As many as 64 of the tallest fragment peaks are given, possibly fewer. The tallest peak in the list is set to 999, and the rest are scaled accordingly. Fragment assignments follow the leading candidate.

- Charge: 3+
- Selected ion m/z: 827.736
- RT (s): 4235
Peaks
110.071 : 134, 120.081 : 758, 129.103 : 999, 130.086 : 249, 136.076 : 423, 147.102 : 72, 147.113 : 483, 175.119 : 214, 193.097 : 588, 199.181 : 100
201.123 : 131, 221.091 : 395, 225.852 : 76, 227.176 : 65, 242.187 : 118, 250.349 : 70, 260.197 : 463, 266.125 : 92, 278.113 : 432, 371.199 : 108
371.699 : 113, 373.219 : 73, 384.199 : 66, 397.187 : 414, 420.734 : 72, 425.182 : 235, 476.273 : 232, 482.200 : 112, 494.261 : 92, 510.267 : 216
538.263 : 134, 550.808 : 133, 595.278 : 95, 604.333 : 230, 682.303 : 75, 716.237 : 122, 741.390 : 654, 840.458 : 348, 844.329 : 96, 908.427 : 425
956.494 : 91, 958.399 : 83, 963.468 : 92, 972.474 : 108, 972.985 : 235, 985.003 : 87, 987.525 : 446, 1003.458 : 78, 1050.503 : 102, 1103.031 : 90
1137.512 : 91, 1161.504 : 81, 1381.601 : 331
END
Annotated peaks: y(1) 147.113; y(2) 260.197; y(4) 476.273; y(5) 604.333; y(6) 741.390; y(6)^2 371.199; y(7) 840.458; y(7)^2 420.734; y(8) 987.525; y(8)^2 494.261; y(9)^2 550.808; y(16)^2 908.427; y(17)^2 972.474; b(2) 221.091; b(3) 278.113; b(4) 425.182; b(5) 538.263; b(10) 1050.503; b(11) 1137.512; b(13) 1381.601; b(18)^2 1003.458; y(1)-H2O 129.103; y(1)-NH3 130.086; y(2)-H2O 242.187; y(17)-H2O^2 963.468; b(13)-H2O^2 682.303; a(2) 193.097; a(4) 397.187; a(5) 510.267; int. HQ 266.125; int. HQSE 482.200; imm. H 110.071; imm. F 120.081; imm. Y 136.076
Peptide matches: {"GYGFIKPDDGSEDLFVHQSEIK": "99%"}
Molecular formula: C112H165N27O37; Calculated monoisotopic mass: 2480.1860 Da; Share of listed intensity explained: 83%; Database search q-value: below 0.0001; Taxon: Solanum lycopersicum; Measured neutral mass: 2480.186 Da; Order taken from the database: G1-Y2, P7-G10, E12-D13, S19-E20

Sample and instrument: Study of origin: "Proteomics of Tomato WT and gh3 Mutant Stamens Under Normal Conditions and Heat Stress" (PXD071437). Sampled organism(s): Solanum lycopersicum. Sample details: strain: Micro-Tom; material: stamens from 10 mm floral buds. Protease for the digest: trypsin. The mass spectrometer used for acquisition was Q Exactive.